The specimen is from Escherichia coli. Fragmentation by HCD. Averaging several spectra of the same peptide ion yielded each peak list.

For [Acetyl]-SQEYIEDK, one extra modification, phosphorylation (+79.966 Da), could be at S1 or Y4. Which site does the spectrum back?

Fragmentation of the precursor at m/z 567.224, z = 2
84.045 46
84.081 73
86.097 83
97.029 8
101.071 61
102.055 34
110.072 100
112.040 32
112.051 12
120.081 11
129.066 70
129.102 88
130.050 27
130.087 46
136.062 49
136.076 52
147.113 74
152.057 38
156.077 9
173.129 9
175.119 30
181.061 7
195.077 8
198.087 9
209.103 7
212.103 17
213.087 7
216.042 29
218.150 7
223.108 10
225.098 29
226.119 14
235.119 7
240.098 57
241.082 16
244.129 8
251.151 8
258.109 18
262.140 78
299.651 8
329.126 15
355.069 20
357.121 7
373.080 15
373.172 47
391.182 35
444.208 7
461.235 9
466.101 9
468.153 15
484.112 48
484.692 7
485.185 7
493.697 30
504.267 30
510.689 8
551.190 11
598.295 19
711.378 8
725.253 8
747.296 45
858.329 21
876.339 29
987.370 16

On the basis of b1 at 130.050, y5 at 747.296 and y6 at 876.339, the site that fits is Y4, not S1. The position is Y4, as in [Acetyl]-SQEY[Phospho]IEDK.

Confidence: 99%
Peak labels: imm. E-H2O = 84.045, imm. K-NH3 = 84.081, imm. L/I = 86.097, imm. Q = 101.071, a1 = 102.055, y1-H2O = 129.102, b1 = 130.050, y1-NH3 = 130.087, imm. Y = 136.076, y1 = 147.113, imm. Y(ph) = 216.042, b2-H2O = 240.098, b2-NH3 = 241.082, y2-H2O = 244.129, b2 = 258.109, y2 = 262.140, int. Y[Phospho]I-CO = 329.126, int. EY[Phospho]-H2O = 355.069, int. Y[Phospho]I = 357.121, int. EY[Phospho] = 373.080, y3-H2O = 373.172, y3 = 391.182, y7-H2O 2+ = 493.697, y4 = 504.267, b5-H2O = 725.253, y5 = 747.296, y6-H2O = 858.329, y6 = 876.339